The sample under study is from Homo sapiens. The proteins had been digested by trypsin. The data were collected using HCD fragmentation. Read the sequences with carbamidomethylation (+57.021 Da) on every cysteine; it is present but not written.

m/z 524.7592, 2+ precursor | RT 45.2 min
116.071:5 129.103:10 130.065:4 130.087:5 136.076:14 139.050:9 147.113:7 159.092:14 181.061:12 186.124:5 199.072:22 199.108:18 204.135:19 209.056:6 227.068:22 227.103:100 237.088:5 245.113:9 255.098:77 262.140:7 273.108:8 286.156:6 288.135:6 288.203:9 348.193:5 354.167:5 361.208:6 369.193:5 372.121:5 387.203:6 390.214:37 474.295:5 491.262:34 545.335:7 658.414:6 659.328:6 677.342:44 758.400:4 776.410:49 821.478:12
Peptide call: (ac)-TEVWTWGK [0.99]
Mods: acetylation on the N-terminus
Formula: C50H69N11O14
From protein: Alsin (ALS2, Q96Q42)
Location: 526-533
Neutral mass: 1047.504 Da
Assigned peaks: {"116.071": "a1", "129.103": "y1-H2O", "130.087": "y1-NH3", "147.113": "y1", "159.092": "imm. W", "186.124": "y2-H2O", "204.135": "y2", "245.113": "a2", "255.098": "b2-H2O", "273.108": "b2", "286.156": "VW internal", "288.135": "WT internal", "354.167": "b3-H2O", "369.193": "VWT-H2O internal", "387.203": "VWT internal", "390.214": "y3", "491.262": "y4", "659.328": "y5-H2O", "677.342": "y5", "758.400": "y6-H2O", "776.410": "y6"}